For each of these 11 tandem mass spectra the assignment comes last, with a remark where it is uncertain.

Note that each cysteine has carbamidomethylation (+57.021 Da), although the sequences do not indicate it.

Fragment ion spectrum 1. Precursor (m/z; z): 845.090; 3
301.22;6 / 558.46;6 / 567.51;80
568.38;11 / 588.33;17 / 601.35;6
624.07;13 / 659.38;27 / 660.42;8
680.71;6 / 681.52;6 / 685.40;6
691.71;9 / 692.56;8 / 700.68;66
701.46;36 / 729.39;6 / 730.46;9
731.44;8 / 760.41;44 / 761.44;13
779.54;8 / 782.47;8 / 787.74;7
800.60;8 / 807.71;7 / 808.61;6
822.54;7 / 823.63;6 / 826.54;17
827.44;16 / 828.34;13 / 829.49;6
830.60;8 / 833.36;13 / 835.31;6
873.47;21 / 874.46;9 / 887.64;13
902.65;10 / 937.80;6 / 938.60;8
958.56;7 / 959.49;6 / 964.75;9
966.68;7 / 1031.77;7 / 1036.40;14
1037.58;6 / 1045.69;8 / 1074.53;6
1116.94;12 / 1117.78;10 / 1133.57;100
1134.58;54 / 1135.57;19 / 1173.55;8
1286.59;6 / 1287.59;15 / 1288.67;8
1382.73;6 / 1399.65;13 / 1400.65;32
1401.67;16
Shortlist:
  IELSSAQQ[+0.9840]TDVNLPYITADATGPK (0.70)
  IELSSAQ[+0.9840]QTDVNLPYITADATGPK (0.25)
Localization is not certain.
Peaks accounted for for the leading candidate: 301.22 y3, 588.33 y6, 659.38 y7, 760.41 y8, 873.47 y9, 1036.40 y10, 1133.57 y11, 567.51 y11++, 624.07 y12++, 680.71 y13++, 730.46 y14++, 601.35 b6, 729.39 b7, 959.49 b9, 1074.53 b10, 1173.55 b11, 1287.59 b12, 1400.65 b13, 700.68 b13++, 887.64 b16++, 1116.94 b21++, 1382.73 b13-H2O, 964.75 b18-H2O++, 660.42 y7 13C, 761.44 y8 13C, 874.46 y9 13C, 1037.58 y10 13C, 1134.58 y11 13C, 1288.67 b12 13C, 1401.67 b13 13C

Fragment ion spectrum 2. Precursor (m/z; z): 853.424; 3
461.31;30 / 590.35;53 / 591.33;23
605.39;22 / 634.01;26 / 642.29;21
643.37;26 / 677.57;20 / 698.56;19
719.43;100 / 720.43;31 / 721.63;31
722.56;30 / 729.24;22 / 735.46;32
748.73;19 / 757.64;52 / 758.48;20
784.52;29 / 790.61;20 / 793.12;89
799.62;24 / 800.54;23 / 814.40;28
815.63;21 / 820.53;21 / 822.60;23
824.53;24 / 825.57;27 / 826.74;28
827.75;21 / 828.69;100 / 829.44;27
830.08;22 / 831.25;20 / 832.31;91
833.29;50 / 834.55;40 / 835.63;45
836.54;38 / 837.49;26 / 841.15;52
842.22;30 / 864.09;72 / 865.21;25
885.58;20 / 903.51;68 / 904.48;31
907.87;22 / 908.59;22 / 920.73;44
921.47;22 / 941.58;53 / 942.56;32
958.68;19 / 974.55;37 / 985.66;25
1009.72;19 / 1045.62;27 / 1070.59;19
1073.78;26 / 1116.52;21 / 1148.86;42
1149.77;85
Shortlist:
  VTQQNASLVEE[+14.0157]SAAAAAALEEQASR (0.65)
  VTQQNASLVE[+14.0157]ESAAAAAALEEQASR (0.15)
Localization is not certain.
Peaks accounted for for the leading candidate: 461.31 y4, 590.35 y5, 719.43 y6, 903.51 y8, 974.55 y9, 1045.62 y10, 1116.52 y11, 642.29 b6, 941.58 b9, 1070.59 b10, 757.64 b15++, 793.12 b16++, 828.69 b17++, 864.09 b18++, 920.73 b19++, 824.53 b8-H2O, 677.57 b13-H2O++, 591.33 y5 13C, 720.43 y6 13C, 904.48 y8 13C, 942.56 b9 13C

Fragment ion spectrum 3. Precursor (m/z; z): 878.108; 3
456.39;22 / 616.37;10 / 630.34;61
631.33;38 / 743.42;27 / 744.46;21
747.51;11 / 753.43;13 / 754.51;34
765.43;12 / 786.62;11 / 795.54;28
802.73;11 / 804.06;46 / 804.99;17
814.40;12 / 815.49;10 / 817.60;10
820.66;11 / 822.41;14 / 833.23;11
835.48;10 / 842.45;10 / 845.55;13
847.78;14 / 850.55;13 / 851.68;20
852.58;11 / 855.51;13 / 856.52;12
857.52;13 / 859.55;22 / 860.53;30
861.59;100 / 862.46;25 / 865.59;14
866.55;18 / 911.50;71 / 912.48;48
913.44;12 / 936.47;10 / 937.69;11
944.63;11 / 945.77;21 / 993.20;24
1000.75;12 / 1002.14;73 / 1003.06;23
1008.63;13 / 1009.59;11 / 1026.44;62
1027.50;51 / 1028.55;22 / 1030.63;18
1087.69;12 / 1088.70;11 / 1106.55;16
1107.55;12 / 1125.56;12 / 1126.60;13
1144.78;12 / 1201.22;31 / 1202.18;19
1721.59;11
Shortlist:
  AHDINLTDLLE[+14.0157]EEVDPALGNGGLGR (0.30)
  AHDINLTDLLEE[+14.0157]EVDPALGNGGLGR (0.30)
  AHDINLTDLLEEE[+14.0157]VDPALGNGGLGR (0.30)
Localization is not certain.
Peaks accounted for for the leading candidate: 630.34 y7, 743.42 y8, 814.40 y9, 911.50 y10, 456.39 y10++, 1026.44 y11, 1125.56 y12, 820.66 y16++, 765.43 b7, 1106.55 b10, 754.51 b13++, 804.06 b14++, 861.59 b15++, 945.77 b17++, 1002.14 b18++, 1030.63 b19++, 1087.69 b20++, 1144.78 b22++, 1201.22 b23++, 936.47 b17-H2O++, 993.20 b18-H2O++, 912.48 y10 13C, 1027.50 y11 13C, 1107.55 b10 13C

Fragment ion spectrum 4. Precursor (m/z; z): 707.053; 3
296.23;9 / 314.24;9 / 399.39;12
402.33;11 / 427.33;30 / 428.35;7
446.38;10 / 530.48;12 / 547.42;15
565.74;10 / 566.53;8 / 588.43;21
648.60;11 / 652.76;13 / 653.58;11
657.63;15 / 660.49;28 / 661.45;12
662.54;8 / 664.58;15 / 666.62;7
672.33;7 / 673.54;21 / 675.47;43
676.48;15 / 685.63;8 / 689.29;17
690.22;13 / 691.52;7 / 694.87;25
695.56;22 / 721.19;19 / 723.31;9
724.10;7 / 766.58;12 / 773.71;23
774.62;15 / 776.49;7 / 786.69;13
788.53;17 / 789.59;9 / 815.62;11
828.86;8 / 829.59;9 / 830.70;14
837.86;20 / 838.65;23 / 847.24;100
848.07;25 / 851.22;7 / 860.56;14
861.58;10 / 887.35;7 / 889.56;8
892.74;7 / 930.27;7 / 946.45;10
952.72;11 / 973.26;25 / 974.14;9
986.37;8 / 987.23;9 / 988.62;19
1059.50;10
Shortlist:
  LSIIPQYTLNSTLSWQVR (0.90)
Peaks accounted for: 402.33 y3, 588.43 y4, 675.47 y5, 788.53 y6, 889.56 y7, 847.24 y14++, 314.24 b3, 427.33 b4, 815.62 b7, 666.62 b12++, 723.31 b13++, 766.58 b14++, 973.26 b17++, 296.23 b3-H2O, 428.35 b4 13C, 676.48 y5 13C, 789.59 y6 13C

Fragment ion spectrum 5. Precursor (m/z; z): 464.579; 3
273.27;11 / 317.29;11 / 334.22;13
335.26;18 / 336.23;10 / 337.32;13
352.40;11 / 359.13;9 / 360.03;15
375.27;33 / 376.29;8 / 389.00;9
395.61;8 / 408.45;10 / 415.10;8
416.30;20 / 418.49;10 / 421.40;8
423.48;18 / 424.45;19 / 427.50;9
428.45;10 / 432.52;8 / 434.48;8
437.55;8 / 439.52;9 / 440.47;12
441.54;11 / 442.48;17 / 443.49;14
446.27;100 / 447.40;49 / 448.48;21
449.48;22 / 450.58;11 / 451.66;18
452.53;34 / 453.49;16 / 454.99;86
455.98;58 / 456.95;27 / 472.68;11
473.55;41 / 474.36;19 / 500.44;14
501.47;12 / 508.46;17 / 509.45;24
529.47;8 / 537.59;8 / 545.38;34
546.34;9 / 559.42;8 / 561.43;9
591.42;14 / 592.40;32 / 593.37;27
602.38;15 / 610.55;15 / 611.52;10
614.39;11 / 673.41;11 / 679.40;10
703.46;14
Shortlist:
  KSTP[+15.9949]FAAQVAAER (0.30)
Peaks accounted for: 375.27 y3, 446.27 y4, 545.38 y5, 673.41 y6, 337.32 y6++, 408.45 y8++, 317.29 b3, 424.45 b8++, 509.45 b10++, 529.47 y10-H2O++, 376.29 y3 13C, 546.34 y5 13C

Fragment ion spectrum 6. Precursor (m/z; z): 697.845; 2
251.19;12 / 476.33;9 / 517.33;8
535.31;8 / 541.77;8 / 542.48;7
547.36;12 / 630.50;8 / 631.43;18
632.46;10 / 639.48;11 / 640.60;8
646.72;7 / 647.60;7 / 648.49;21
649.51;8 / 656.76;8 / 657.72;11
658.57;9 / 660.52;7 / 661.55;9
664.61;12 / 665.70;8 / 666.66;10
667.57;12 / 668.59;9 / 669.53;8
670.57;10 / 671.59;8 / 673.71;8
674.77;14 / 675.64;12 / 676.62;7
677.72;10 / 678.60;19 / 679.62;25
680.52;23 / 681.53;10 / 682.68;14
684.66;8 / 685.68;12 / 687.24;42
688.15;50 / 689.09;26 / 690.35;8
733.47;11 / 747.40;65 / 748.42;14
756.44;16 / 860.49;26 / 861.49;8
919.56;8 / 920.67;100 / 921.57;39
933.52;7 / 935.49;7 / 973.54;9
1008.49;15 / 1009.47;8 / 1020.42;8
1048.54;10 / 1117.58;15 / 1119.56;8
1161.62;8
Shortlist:
  NYGSLIGE[+14.0157]ATAER (0.90)
Peaks accounted for: 476.33 y4, 547.36 y5, 690.35 y6, 747.40 y7, 860.49 y8, 973.54 y9, 1117.58 y11, 535.31 b5, 648.49 b6, 919.56 b9, 1020.42 b10, 517.33 b5-H2O, 631.43 b6-NH3, 632.46 b6-NH3 13C, 649.51 b6 13C, 748.42 y7 13C, 861.49 y8 13C

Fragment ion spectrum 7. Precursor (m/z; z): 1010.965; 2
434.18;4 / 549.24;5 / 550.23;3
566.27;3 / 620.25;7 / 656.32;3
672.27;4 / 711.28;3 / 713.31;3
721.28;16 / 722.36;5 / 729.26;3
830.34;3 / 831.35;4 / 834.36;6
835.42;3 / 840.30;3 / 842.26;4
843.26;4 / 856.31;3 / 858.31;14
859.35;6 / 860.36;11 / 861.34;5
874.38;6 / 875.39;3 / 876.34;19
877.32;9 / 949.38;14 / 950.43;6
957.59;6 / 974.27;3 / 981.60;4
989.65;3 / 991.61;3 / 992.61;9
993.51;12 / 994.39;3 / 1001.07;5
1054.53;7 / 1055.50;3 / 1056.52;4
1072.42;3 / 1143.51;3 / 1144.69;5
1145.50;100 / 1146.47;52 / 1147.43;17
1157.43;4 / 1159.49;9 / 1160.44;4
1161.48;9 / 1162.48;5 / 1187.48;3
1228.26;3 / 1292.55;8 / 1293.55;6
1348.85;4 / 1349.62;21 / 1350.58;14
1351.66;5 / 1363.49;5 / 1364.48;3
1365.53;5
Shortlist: no confident match

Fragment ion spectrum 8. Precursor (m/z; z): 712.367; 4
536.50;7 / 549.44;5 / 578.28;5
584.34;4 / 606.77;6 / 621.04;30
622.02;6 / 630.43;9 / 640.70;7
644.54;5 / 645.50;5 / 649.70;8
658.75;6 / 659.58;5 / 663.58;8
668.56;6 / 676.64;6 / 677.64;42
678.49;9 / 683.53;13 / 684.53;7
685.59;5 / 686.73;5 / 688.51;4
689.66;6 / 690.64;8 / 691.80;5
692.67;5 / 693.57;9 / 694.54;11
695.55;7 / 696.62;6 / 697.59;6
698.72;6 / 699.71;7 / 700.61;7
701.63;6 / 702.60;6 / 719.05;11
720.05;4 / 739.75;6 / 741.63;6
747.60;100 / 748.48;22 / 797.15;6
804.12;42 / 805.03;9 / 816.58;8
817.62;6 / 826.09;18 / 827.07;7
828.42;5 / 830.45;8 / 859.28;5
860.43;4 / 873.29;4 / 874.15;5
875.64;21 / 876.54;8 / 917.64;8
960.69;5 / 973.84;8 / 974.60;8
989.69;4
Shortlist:
  DNEVDKILGLE[+14.0157]IGADDYITKPFNPR (0.75)
  DNE[+14.0157]VDKILGLEIGADDYITKPFNPR (0.10)
Localization is not certain.
Peaks accounted for for the leading candidate: 630.43 y5, 683.53 y11++, 719.05 y12++, 747.60 y13++, 804.12 y14++, 875.64 y15++, 621.04 b11++, 677.64 b12++

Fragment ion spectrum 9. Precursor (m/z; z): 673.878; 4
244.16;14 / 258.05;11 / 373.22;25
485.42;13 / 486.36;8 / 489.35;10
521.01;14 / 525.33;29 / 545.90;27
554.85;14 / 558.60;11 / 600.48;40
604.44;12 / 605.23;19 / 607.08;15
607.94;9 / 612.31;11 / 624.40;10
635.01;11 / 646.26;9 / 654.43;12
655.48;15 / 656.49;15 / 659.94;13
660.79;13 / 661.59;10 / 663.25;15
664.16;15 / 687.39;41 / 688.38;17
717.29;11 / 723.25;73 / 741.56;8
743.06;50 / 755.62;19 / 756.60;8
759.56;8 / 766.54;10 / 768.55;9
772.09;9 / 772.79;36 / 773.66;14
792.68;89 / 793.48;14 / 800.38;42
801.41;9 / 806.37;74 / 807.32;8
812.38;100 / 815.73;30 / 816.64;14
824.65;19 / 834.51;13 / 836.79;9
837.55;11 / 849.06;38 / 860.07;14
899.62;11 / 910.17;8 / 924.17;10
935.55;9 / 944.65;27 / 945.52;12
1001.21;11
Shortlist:
  TGVPGIPANSTLVFDVELLDIKPAPK picked at isotope +1 (0.90)
Peaks accounted for: 244.16 y2, 768.55 y7, 743.06 y13++, 792.68 y14++, 849.06 y15++, 899.62 y16++, 600.48 y16+++, 723.25 y20+++, 812.38 y23+++, 258.05 b3, 525.33 b6, 604.44 b13++ or b7-H2O

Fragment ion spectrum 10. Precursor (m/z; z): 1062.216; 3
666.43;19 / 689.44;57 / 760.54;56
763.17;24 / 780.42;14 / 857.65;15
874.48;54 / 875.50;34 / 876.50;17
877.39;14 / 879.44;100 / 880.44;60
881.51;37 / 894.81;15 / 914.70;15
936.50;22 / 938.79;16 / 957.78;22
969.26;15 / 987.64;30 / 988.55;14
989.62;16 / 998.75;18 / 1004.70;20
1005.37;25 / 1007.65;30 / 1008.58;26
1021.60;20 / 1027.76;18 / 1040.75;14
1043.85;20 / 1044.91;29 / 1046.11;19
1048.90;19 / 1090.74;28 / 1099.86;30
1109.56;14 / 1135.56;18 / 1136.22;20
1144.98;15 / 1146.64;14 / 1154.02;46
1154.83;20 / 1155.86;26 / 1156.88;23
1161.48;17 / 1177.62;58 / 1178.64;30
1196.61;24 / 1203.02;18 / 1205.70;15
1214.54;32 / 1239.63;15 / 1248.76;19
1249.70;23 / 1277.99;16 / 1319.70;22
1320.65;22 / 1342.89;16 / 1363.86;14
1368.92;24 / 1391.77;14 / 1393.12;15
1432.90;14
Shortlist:
  [+26.0157]-FLYDTNVGAGLPVIENLQNLLNAGDELQK (0.40)
Peaks accounted for: 689.44 y6, 760.54 y7, 874.48 y8, 987.64 y9, 1214.54 y11, 1342.89 y12, 1004.70 y18++, 1154.02 y22++, 666.43 b5, 780.42 b6, 879.44 b7, 936.50 b8, 1007.65 b9, 1177.62 b11, 1099.86 b20++, 1248.76 b23++, 989.62 b9-H2O, 875.50 y8 13C, 880.44 b7 13C, 988.55 y9 13C, 1178.64 b11 13C

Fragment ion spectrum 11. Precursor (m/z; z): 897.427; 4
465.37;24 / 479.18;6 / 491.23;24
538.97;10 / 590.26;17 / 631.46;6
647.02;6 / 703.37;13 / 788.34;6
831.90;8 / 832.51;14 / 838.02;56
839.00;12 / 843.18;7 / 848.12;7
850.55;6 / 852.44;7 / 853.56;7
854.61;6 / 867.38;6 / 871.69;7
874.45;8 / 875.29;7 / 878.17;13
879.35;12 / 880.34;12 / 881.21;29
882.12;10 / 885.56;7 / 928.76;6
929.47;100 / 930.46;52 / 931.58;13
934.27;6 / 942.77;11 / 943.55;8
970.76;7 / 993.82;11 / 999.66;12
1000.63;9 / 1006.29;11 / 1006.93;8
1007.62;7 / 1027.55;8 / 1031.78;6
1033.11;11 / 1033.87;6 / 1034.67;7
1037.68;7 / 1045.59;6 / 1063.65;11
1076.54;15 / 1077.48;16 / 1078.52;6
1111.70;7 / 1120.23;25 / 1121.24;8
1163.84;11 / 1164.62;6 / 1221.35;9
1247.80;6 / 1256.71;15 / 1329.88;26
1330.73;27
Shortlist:
  CW[+3.9949]QLGDANPILFIHDVGAGGLSNAM[+15.9949]PELVSDGGR (0.85)
Peaks accounted for: 491.23 y5, 590.26 y6, 703.37 y7, 832.51 y8, 929.47 y9, 465.37 y9++, 1076.54 y10, 538.97 y10++, 788.34 y16++, 852.44 y18++, 479.18 b3, 942.77 b16++, 1063.65 b20++, 1120.23 b21++, 1163.84 b22++, 1329.88 b25++, 930.46 y9 13C

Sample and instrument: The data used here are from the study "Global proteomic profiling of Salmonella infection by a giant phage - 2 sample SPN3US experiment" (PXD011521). The enzyme used for digestion was trypsin. The instrument used was LTQ Orbitrap Velos. MS2 resolution: low (0.5 m/z tolerance).